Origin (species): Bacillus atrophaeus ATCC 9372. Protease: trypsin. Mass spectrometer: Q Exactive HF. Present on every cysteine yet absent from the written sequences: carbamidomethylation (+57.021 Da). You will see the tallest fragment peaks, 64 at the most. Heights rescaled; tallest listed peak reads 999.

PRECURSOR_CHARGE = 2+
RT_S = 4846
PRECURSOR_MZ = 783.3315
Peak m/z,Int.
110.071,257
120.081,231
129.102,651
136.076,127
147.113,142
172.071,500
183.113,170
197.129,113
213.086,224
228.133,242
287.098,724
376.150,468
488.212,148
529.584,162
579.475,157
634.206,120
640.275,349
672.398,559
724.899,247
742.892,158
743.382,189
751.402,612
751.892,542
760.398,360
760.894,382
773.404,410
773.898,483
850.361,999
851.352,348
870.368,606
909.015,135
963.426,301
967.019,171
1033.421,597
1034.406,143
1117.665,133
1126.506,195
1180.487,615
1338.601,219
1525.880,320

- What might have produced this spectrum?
  NGDVFYTEGCEFK
Probability correct: 99%

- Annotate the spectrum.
  120.081 is Imm-F | 129.102 is y1-H2O | 136.076 is Imm-Y | 147.113 is y1 | 172.071 is b2 | 287.098 is b3 | 640.275 is y5 | 870.368 is y7 | 1033.421 is y8 | 1180.487 is y9